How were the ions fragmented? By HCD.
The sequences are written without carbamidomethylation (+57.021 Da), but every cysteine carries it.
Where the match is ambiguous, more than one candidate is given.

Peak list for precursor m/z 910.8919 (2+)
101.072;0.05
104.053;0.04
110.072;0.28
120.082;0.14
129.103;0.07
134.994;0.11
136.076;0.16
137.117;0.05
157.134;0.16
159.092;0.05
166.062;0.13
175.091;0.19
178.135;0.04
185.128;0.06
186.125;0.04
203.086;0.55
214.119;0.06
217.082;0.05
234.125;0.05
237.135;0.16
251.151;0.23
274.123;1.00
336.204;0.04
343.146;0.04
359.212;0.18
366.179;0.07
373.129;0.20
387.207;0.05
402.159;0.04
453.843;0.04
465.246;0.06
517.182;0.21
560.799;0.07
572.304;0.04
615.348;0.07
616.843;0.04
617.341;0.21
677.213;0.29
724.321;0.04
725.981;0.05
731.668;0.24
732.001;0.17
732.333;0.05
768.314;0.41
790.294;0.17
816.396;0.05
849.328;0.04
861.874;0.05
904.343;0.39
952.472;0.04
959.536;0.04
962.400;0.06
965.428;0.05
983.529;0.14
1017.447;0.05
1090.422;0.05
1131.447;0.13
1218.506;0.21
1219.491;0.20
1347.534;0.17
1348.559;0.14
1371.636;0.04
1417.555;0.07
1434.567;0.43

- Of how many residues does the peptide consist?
  The peptide has 17 residues.

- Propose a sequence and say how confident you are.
  MAAISESNINLCGSHCG
Estimated confidence: confident

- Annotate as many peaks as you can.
  274.123	b3
203.086	b2
1434.567	y13
904.343	y8
677.213	y6
110.072	H immonium
1218.506	y11
517.182	y5
373.129	y3
175.091	a2
359.212	a4
790.294	y7
1347.534	y12
157.134	AI-CO internal
1131.447	y10
1417.555	y13-NH3
185.128	AI internal
217.082	SE internal
387.207	b4
104.053	M immonium

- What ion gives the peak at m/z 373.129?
  The m/z 373.129 peak is y3, meaning the last 3 residues (HCG), charge 1+.

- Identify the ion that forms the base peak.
  That's b3 at m/z 274.123, in other words the first 3 residues (MAA), charge 1+.

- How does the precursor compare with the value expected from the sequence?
  Calculated m/z 910.8898 implies an error of +2.3 ppm.